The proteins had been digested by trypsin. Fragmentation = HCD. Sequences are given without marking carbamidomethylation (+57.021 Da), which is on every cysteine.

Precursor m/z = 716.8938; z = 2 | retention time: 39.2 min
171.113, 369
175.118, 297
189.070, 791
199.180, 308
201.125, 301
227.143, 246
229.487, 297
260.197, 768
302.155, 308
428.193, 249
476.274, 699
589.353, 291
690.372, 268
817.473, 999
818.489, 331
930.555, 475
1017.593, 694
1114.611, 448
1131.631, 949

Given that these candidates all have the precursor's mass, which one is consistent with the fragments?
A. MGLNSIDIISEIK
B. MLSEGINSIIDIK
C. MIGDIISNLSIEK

Result: A, MGLNSIDIISEIK. Matched b and y ions by option: 9 for A, 1 for B and 4 for C.

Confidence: 99%
Ion assignments:
| m/z | ion |
|---|---|
| 260.197 | y2 |
| 476.274 | y4 |
| 589.353 | y5 |
| 817.473 | y7 |
| 930.555 | y8 |
| 1017.593 | y9 |
| 1131.631 | y10 |
| 189.070 | b2 |
| 302.155 | b3 |
| 1114.611 | y10-NH3 |
| 171.113 | internal GL |
| 201.125 | internal SI |